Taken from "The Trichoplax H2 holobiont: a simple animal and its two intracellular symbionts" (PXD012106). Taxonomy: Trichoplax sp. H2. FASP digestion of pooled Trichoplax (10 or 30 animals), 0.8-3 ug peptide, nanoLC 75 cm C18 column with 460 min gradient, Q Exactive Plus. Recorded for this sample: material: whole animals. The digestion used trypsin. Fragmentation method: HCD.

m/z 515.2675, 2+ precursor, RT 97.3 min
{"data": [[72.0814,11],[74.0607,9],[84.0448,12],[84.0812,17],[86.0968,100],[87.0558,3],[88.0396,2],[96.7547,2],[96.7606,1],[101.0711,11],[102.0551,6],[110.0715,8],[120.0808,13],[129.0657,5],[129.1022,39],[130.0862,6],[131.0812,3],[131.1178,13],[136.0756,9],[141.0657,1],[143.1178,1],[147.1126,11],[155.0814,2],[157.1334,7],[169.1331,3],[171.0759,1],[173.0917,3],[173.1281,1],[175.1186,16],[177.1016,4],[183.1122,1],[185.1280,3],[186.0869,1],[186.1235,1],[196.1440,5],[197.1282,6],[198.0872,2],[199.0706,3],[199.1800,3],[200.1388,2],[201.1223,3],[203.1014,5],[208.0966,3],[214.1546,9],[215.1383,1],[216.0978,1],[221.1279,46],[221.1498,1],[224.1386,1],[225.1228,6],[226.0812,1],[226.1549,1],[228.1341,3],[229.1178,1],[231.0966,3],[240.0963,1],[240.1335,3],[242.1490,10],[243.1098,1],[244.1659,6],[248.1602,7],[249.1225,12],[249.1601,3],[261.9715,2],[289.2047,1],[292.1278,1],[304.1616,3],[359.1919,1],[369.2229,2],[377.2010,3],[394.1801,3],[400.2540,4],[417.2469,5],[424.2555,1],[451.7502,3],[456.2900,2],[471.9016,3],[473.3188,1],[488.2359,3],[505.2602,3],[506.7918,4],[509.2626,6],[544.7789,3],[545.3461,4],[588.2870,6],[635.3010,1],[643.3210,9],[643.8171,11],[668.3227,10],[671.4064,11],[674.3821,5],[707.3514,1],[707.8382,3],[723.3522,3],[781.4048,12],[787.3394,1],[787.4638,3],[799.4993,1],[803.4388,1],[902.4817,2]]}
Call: TFLYQETK
Certainty: 0.99
Calculated monoisotopic mass: 1028.5179 Da
Precursor error: +2.5 ppm
Share of listed intensity explained: 53%
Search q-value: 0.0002
Observed mass: 1028.520 Da
Order not shown by the fragments: T1-F2
Peak identities: a1 (74.06); immonium E-H2O (84.04); immonium K-NH3 (84.08); immonium L/I (86.10); immonium Q (101.07); immonium E (102.06); immonium F (120.08); y1-H2O (129.10); y1-NH3 (130.09); immonium Y (136.08); y1 (147.11); a2 (221.13); y2 (248.16); b2 (249.12); y3-H2O (359.19); y3 (377.20); y4-NH3 (488.24); y4 (505.26); y5 (668.32); y6 (781.40)